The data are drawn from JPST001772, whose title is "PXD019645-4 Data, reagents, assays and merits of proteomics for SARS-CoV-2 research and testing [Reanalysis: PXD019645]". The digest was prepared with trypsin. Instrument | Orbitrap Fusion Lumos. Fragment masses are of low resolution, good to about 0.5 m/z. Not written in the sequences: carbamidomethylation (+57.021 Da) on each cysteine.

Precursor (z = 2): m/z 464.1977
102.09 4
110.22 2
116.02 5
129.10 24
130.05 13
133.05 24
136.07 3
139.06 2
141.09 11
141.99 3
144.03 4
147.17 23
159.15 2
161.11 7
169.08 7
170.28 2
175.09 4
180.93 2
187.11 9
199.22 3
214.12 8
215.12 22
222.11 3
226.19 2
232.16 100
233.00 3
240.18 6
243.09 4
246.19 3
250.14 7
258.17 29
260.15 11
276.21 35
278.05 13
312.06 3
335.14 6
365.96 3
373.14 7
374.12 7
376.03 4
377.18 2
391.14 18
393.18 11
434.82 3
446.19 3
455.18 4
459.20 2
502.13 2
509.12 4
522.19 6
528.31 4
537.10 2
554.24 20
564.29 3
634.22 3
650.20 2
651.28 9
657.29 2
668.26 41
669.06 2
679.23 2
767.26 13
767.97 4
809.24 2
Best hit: CVNYDEK (confidence 0.99)
Modified residues: only the fixed ones
Theoretical neutral mass: 926.3804 Da
Precursor error: +0.5 ppm
Ions assigned:
ion	m/z
y1-H2O+	129.10
a1+	133.05
immonium Y	136.07
y1+	147.17
a2+	232.16
y2-H2O+	258.17
b2+	260.15
y2+	276.21
y3-H2O+	373.14
y3+	391.14
prec-H2O++	455.18
y4+	554.24
b5-H2O+	634.22
y5-H2O+	650.20
y5-NH3+	651.28
y5+	668.26
y6+	767.26